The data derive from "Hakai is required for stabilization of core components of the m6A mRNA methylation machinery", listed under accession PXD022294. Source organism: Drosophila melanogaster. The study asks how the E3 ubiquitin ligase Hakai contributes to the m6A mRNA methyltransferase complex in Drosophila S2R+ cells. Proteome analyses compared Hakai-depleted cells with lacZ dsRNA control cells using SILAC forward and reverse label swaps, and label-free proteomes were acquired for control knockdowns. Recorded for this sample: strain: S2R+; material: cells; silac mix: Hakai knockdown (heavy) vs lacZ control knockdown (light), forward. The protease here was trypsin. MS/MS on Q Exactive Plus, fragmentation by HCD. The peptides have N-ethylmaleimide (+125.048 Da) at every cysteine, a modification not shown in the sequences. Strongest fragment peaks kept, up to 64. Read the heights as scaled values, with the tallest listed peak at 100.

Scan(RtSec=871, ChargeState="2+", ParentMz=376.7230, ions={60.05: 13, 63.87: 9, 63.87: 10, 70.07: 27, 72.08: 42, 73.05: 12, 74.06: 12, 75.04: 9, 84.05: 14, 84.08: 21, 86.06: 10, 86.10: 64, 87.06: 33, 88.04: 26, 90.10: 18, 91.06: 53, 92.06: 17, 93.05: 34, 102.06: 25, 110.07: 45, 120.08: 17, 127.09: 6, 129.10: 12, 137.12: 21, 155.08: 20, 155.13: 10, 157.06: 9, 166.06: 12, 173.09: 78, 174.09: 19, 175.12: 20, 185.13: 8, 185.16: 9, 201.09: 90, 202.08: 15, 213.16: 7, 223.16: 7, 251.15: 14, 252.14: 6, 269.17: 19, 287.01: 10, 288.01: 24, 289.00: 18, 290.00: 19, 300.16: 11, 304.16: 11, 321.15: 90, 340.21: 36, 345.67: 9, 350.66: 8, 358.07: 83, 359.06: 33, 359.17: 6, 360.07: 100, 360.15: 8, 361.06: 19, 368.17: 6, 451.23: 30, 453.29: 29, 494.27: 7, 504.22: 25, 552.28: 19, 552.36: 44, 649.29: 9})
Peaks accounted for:
* 155.13 = y1+ +K(+8.01)
* 269.17 = y2+ +N
* 340.21 = y3+ +A
* 453.29 = y4+ +I
* 552.36 = y5+ +V
* 201.09 = b2+ +AE
* 300.16 = b3+ +V
* 137.12 = y1-H2O+
* 252.14 = y2-NH3+
* 173.09 = a2+
* 72.08 = imm. V
* 84.05 = imm. E-H2O
* 86.10 = imm. L/I
* 87.06 = imm. N
* 102.06 = imm. E
Sequence: AEVIANK(+8.01) (confidence 0.99)
Monoisotopic mass: 751.4320 Da
Precursor error: -0.7 ppm
Bond coverage: 5 of 6
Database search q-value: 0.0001
Taxon: Drosophila melanogaster
Precursor neutral mass: 751.431 Da